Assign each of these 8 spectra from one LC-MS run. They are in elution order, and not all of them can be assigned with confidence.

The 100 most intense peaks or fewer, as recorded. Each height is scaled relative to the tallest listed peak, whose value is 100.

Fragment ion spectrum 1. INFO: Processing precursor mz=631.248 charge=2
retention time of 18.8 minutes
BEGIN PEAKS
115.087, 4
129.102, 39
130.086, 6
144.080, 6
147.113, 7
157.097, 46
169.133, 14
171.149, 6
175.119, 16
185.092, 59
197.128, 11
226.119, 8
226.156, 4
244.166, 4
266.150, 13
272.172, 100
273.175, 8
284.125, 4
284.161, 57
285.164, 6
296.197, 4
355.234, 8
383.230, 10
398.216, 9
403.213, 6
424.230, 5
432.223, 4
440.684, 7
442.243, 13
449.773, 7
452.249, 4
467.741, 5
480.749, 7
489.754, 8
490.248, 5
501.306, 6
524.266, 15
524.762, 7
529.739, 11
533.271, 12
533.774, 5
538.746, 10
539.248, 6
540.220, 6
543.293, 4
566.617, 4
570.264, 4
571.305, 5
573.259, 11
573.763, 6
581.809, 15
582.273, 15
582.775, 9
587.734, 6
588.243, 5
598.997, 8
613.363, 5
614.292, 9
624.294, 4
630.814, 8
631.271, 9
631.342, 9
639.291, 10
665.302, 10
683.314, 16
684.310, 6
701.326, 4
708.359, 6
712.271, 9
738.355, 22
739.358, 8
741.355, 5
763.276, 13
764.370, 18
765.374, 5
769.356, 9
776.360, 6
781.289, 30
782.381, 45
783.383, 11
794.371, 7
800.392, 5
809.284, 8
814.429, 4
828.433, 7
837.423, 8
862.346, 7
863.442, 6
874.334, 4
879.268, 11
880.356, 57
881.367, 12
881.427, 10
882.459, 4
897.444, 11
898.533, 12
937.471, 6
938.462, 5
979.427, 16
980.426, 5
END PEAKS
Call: SPVVS(ph)GDTS(ph)PR
Probability: 90%
Alternatives: SPVVS(ph)GDT(ph)SPR (5%)
Same sequence; the site is what is uncertain.
Taxon: Mus musculus
Peak identities for the leading candidate: 272.172 y2 | 185.092 b2 | 284.161 b3 | 880.356 y8-H3PO4 | 157.097 a2 | 781.289 y7-H3PO4 | 175.119 y1 | 979.427 y9-H3PO4 | 169.133 int PV-CO | 442.243 y4-H3PO4 | 266.150 b3-H2O | 881.367 y8-H3PO4 iso1 | 197.128 int PV | 879.268 y7 | 383.230 b4 | 538.746 y10-H3PO4^2+ | 712.271 y6 | 614.292 y6-H3PO4 | 355.234 a4 | 273.175 y2 iso1 | 440.684 y8-H3PO4^2+ | 285.164 b3 iso1 | 540.220 y4 | 539.248 y10-H3PO4^2+ iso1 | 587.734 y10^2+ | 980.426 y9-H3PO4 iso1 | 296.197 int PVV | 624.294 b7-H3PO4 | 452.249 b5-H3PO4

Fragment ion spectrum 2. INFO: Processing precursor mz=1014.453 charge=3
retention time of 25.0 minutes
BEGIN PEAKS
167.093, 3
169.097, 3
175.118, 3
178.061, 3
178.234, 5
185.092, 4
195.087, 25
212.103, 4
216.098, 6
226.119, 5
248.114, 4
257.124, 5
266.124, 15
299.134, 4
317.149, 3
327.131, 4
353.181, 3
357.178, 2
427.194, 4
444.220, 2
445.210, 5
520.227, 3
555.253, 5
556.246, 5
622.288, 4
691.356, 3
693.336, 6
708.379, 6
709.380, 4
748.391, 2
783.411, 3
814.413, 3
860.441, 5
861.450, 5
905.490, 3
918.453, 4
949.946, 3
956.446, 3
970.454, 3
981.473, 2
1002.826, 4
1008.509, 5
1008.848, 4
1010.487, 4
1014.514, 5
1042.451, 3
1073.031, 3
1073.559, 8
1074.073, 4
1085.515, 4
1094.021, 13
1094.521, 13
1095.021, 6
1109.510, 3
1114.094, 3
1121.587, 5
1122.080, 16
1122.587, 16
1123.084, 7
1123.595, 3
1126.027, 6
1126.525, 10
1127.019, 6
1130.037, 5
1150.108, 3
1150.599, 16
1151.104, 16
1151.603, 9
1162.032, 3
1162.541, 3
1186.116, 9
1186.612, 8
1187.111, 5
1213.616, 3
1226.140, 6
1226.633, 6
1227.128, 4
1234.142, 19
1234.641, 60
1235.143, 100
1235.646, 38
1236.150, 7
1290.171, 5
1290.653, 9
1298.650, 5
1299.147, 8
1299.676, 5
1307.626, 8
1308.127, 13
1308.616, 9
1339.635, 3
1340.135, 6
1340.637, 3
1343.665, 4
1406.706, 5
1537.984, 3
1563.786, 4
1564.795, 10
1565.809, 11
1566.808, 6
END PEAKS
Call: GHAPSTAAPAPSPAPM(ox)SSSVQS(ph)DEERQPR
Probability: 45%
Alternatives: GHAPSTAAPAPSPAPM(ox)S(ph)SSVQSDEERQPR (15%); GHAPSTAAPAPSPAPM(ox)SS(ph)SVQSDEERQPR (15%); GHAPSTAAPAPSPAPM(ox)SSS(ph)VQSDEERQPR (10%)
Same sequence; the site is what is uncertain.
Peak identities for the leading candidate: 195.087 b2 | 266.124 b3 | 1126.525 y9-H3PO4 | 693.336 b8 | 1126.027 y21-H3PO4^2+ | 1340.135 y26-H3PO4^2+ iso1 | 622.288 b7 | 248.114 b3-H2O | 175.118 y1 | 814.413 y6 | 949.946 y17-H3PO4^2+ | 1339.635 y26-H3PO4^2+ | 167.093 a2 | 1340.637 y26-H3PO4^2+ iso2 | 1042.451 y18^2+ | 1213.616 b14

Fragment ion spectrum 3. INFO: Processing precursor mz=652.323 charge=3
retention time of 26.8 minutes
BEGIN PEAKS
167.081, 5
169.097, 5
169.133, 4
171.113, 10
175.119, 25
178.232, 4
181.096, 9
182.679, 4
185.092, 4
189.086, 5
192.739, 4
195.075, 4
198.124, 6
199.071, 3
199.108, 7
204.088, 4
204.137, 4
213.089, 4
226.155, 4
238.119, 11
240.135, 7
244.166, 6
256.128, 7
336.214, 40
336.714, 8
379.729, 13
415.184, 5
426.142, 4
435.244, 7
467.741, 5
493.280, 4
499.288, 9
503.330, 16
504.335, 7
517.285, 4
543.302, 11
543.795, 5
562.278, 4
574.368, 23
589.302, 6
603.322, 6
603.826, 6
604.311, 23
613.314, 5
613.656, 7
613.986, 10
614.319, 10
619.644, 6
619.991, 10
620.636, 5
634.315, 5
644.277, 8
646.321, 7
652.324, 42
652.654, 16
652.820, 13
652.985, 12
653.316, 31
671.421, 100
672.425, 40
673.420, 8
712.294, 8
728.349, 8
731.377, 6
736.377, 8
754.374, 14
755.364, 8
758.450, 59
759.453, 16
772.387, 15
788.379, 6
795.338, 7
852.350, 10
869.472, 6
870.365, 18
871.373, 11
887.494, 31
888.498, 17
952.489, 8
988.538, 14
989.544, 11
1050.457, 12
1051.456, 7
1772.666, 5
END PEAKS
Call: KSTS(ph)IDTGPTESPASLKR
Probability: 40%
Alternatives: KS(ph)TSIDTGPTESPASLKR (40%); KST(ph)SIDTGPTESPASLKR (15%)
Same sequence; the site is what is uncertain.
Taxon: Mus musculus
Peak identities for the leading candidate: 671.421 y6 | 758.450 y7 | 652.324 prec^3+ | 672.425 y6 iso1 | 336.214 y6^2+ | 887.494 y8 | 175.119 y1 | 574.368 y5 | 870.365 b8 | 888.498 y8 iso1 | 503.330 y4 | 759.453 y7 iso1 | 652.654 prec^3+ iso1 | 772.387 b8-H3PO4 | 988.538 y9 | 379.729 y7^2+ | 652.985 prec^3+ iso2 | 1050.457 b10-H2O | 871.373 b8 iso1 | 543.302 y10^2+ | 238.119 int TGP-H2O | 989.544 y9 iso1 | 852.350 b8-H2O | 499.288 b5-H3PO4 | 336.714 y6^2+ iso1 | 712.294 b6 | 256.128 int TGP | 1051.456 b10-H2O iso1 | 504.335 y4 iso1 | 199.108 b2-NH3 | 435.244 y8-H2O^2+ | 646.321 prec-H2O^3+ | 198.124 b2-H2O | 169.097 int PA | 167.081 int SP-H2O | 189.086 int ST | 415.184 int PTES | 185.092 int SP

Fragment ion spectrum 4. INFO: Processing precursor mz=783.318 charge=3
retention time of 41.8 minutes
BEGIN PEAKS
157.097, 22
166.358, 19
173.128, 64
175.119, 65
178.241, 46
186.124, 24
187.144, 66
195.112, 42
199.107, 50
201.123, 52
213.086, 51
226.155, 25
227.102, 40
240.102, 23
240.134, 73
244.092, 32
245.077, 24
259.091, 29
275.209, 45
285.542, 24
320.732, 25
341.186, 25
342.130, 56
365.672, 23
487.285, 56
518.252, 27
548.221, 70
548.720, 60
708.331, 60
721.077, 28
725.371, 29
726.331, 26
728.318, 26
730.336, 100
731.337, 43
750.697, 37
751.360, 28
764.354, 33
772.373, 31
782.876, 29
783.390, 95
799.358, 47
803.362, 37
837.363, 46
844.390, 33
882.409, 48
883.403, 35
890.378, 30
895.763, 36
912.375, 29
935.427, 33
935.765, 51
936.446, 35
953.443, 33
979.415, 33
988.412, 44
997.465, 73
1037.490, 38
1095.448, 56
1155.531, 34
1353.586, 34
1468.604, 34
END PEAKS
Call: SLSNS(ph)NPDISGTPTS(ph)PDDEVR
Probability: 30%
Alternatives: SLS(ph)NSNPDISGTPTS(ph)PDDEVR (30%); SLSNSNPDIS(ph)GTPTS(ph)PDDEVR (20%); SLSNSNPDISGT(ph)PTS(ph)PDDEVR (5%)
Same sequence; the site is what is uncertain.
Taxon: Mus musculus
Peak identities for the leading candidate: 730.336 y6 | 997.465 b10-H3PO4 | 548.221 y9^2+ | 175.119 y1 | 173.128 a2 | 548.720 y9^2+ iso1 | 201.123 b2 | 799.358 y7-H3PO4 | 731.337 y6 iso1 | 1155.531 b12-H3PO4 | 890.378 y16^2+ | 518.252 y4 | 365.672 y6^2+

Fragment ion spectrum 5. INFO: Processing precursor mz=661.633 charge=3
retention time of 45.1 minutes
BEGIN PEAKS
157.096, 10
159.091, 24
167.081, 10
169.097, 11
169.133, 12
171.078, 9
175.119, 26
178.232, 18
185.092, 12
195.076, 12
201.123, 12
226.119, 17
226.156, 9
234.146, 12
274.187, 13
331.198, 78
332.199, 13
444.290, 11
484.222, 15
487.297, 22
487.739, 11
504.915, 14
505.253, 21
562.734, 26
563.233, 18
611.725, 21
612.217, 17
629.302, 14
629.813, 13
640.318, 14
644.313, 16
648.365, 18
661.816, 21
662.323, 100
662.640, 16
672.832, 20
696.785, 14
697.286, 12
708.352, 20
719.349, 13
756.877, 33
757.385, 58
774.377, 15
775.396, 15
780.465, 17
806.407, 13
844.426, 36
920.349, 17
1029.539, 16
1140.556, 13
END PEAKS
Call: RVHS(ph)DSETDDIGFIPSK
Probability: 40%
Alternatives: RVHSDS(ph)ETDDIGFIPSK (30%); RVHSDSET(ph)DDIGFIPSK (20%)
Same sequence; the site is what is uncertain.
Taxon: Mus musculus
Peak identities for the leading candidate: 331.198 y3 | 562.734 b10-H3PO4^2+ | 611.725 b10^2+ | 648.365 y6 | 563.233 b10-H3PO4^2+ iso1 | 696.785 b12^2+ | 332.199 y3 iso1 | 697.286 b12^2+ iso1 | 234.146 y2 | 444.290 y4 | 487.739 y9-NH3^2+ | 157.096 y3-H2O^2+

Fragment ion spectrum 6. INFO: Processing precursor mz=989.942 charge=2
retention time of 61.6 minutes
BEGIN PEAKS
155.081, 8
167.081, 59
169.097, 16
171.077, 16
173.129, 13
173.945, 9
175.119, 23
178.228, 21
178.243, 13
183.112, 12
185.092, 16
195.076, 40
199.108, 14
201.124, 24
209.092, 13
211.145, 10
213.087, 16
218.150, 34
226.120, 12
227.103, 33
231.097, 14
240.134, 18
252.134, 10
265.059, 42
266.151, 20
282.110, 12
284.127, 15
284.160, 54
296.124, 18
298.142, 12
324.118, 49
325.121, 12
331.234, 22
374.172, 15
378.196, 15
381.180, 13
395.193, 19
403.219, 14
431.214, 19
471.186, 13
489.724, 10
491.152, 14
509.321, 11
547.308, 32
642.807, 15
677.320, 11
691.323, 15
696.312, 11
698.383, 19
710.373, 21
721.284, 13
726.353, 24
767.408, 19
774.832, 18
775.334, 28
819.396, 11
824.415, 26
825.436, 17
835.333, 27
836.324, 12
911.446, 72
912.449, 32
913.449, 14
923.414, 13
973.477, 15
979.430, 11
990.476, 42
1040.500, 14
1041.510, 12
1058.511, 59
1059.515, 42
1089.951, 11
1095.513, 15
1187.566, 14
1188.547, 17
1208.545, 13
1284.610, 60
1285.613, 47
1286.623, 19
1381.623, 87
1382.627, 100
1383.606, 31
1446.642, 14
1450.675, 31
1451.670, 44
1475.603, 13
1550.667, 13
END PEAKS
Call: LSTEPS(ph)PEFSNYSEIAK
Probability: 99%
Alternatives: none
Taxon: Mus musculus
Peak identities: 911.446 y8 | 1284.610 y11 | 1058.511 y9 | 284.160 b3-H2O | 1285.613 y11 iso1 | 1451.670 y13-H3PO4 iso1 | 1059.515 y9 iso1 | 218.150 y2 | 547.308 y5 | 912.449 y8 iso1 | 1450.675 y13-H3PO4 | 775.334 y13^2+ iso1 | 824.415 y7 | 201.124 b2 | 331.234 y3 | 710.373 y6 | 1286.623 y11 iso2 | 431.214 b4 | 774.832 y13^2+ | 642.807 y11^2+ | 374.172 int PEF | 1187.566 y10 | 403.219 a4 | 491.152 int EPS(ph)P | 1040.500 y9-H2O | 913.449 y8 iso2 | 1550.667 b14-H3PO4 | 173.129 a2 | 183.112 b2-H2O | 1041.510 y9-H2O iso1 | 677.320 y12-H3PO4^2+

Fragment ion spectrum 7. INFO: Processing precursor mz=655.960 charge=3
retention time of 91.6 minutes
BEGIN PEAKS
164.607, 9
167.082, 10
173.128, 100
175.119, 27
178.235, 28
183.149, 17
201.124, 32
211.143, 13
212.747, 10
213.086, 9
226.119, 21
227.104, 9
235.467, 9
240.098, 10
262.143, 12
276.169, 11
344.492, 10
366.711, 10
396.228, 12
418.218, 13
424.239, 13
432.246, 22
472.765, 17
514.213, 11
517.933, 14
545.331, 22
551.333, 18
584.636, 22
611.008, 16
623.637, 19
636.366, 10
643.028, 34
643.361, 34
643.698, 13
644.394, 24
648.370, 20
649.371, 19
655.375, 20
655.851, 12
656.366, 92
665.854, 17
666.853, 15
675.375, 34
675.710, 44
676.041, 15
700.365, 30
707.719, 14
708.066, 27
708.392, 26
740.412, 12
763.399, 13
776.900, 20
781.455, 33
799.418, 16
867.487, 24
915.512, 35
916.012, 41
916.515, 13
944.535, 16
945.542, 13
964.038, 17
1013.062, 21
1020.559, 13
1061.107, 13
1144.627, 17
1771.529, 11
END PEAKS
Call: SLS(ph)TS(ph)GESLYHVLGLDK
Probability: 60%
Alternatives: SLST(ph)S(ph)GESLYHVLGLDK (25%); S(ph)LSTS(ph)GESLYHVLGLDK (5%); SLS(ph)T(ph)SGESLYHVLGLDK (5%)
Same sequence; the site is what is uncertain.
Taxon: Mus musculus
Peak identities for the leading candidate: 173.128 a2 | 781.455 y7 | 201.124 b2 | 700.365 y13-H3PO4^2+ | 644.394 y6 | 545.331 y5 | 432.246 y4 | 1144.627 y10 | 472.765 y8^2+ | 665.854 y12^2+ | 944.535 y8 | 945.542 y8 iso1 | 262.143 y2

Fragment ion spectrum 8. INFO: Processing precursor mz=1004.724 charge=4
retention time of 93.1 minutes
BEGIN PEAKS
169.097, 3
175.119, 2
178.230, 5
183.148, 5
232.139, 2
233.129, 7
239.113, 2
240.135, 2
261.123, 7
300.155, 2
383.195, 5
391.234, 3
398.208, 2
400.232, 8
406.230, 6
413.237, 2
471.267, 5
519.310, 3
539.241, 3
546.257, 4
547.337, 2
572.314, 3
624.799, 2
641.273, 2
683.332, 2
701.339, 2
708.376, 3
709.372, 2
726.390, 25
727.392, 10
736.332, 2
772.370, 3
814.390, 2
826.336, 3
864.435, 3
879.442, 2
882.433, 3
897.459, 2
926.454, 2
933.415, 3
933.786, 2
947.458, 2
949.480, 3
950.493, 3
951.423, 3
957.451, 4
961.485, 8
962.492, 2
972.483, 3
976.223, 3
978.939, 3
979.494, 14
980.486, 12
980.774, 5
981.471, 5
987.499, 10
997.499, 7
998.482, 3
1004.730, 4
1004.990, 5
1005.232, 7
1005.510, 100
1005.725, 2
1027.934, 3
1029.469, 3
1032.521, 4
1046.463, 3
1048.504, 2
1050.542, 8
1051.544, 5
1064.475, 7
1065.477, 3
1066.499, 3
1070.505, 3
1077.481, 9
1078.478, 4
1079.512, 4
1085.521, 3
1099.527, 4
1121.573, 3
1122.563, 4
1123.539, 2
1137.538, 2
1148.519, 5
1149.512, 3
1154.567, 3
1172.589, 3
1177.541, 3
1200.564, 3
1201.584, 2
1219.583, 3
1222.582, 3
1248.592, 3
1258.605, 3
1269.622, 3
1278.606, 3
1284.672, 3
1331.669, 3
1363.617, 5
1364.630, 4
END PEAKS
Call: YPLGDGC(cam)STLLADVLQTHNTVFQEHAAPSS(ph)PGTAPAGR
Probability: 90%
Alternatives: YPLGDGC(cam)STLLADVLQTHNTVFQEHAAPS(ph)SPGTAPAGR (5%)
Same sequence; the site is what is uncertain.
Taxon: Mus musculus
Peak identities for the leading candidate: 726.390 y8 | 979.494 y11-H3PO4 | 980.486 b27^3+ | 727.392 y8 iso1 | 1077.481 y11 | 400.232 y4 | 1050.542 y12-H3PO4 | 261.123 b2 | 233.129 a2 | 1064.475 b10 | 471.267 y5 | 1363.617 b13 | 383.195 int PLGD | 1051.544 y12-H3PO4 iso1 | 1148.519 y12 | 1078.478 y11 iso1 | 1364.630 b13 iso1 | 546.257 b5 | 1121.573 y13-H3PO4 | 1065.477 b10 iso1 | 708.376 y8-H2O | 1070.505 b20-NH3^2+ | 1029.469 y20-NH3^2+ | 1177.541 b11 | 882.433 y10-H3PO4 | 1248.592 b12 | 169.097 int AP | 539.241 y11^2+ | 1046.463 b10-H2O | 572.314 y6 | 175.119 y1 | 300.155 int LAD | 239.113 int TH | 240.135 int AAP | 398.208 y9-H3PO4^2+ | 413.237 int LLAD | 232.139 y2

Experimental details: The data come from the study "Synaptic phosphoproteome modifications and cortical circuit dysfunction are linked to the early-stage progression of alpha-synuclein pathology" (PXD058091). Species of origin: Mus musculus. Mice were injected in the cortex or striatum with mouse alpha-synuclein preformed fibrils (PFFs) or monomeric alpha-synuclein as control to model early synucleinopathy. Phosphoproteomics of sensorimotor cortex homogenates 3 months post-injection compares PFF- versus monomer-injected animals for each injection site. The sample: strain: C57; material: sensorimotor cortex homogenate; treatment: monomeric alpha-synuclein (control); time: 3 months post-injection; extract: phosphopeptide enrichment (PolyMAC). Protease for the digest: trypsin. The mass spectrometer used was Orbitrap Fusion Lumos, with HCD as the fragmentation method.